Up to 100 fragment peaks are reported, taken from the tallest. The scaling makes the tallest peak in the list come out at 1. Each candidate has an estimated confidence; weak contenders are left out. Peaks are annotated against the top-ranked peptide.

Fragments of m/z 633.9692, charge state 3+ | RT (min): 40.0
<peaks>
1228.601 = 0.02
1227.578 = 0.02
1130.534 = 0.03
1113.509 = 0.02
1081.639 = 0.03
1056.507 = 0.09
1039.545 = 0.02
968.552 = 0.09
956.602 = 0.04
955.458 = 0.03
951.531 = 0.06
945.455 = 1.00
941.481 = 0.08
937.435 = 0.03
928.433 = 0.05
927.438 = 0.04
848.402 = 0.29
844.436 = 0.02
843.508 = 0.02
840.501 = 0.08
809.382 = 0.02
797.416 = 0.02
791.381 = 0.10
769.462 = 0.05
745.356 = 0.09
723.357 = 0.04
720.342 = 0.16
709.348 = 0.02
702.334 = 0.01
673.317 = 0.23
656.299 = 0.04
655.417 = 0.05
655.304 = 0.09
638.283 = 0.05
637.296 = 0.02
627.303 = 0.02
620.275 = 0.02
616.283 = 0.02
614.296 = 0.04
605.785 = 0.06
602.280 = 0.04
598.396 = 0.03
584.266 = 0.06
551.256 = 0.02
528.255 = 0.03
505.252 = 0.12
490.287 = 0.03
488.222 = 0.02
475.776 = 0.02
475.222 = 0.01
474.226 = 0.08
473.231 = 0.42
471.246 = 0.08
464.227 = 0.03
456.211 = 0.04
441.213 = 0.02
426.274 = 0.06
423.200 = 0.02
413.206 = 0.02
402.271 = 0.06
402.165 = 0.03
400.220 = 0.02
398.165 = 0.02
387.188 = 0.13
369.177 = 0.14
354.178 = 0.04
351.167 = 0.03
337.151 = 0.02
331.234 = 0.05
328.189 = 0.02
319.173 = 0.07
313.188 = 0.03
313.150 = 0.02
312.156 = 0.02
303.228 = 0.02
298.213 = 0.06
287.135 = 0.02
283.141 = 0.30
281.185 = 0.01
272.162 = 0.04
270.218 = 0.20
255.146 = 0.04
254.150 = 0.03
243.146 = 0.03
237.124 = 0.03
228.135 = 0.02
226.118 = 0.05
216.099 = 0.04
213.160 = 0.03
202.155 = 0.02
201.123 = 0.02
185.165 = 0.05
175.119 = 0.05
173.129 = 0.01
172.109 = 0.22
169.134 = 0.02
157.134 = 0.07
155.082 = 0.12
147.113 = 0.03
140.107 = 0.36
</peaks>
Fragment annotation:
* 155.082 = PG internal
* 175.119 = y1+
* 216.099 = SQ internal
* 226.118 = QP internal
* 254.150 = SK[Propionyl]-H2O internal
* 272.162 = SK[Propionyl] internal
* 283.141 = PGQ internal
* 287.135 = SQA internal
* 313.150 = PGAS internal
* 319.173 = y3+
* 354.178 = QAPG internal
* 369.177 = b3-H2O+
* 387.188 = b3+
* 400.220 = K[Propionyl]SQ internal
* 441.213 = PGASQ internal
* 456.211 = b4-H2O+
* 464.227 = y9-H2O++
* 473.231 = y9++
* 488.222 = y4-NH3+
* 505.252 = y4+
* 528.255 = y10-H2O++
* 584.266 = b5-H2O+
* 602.280 = b5+
* 605.785 = y12-NH3++
* 614.296 = y12++
* 616.283 = y5-NH3+
* 655.304 = b6-H2O+
* 673.317 = b6+
* 702.334 = y6-H2O+
* 720.342 = y6+
* 791.381 = y7+
* 809.382 = b8-H2O+
* 848.402 = y8+
* 927.438 = y9-H2O+
* 928.433 = y9-NH3+
* 937.435 = b9-H2O+
* 945.455 = y9+
* 955.458 = b9+
* 1113.509 = y11-NH3+
* 1130.534 = y11+
* 1227.578 = y12+
Match: DSK[Propionyl]SQAPGQPGASQWGSR
P(correct): 0.90
Precursor mass error: -0.7 ppm; Intensity explained: 59%; Taxon: Homo sapiens; Precursor neutral mass: 1898.886 Da

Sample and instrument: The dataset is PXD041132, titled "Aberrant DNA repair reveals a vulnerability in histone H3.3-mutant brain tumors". Species sampled: Homo sapiens. The sample: strain: U2OS; material: cells (histone gel bands from total extract). For digestion, trypsin was used. Data were collected with HCD fragmentation on Q Exactive HF.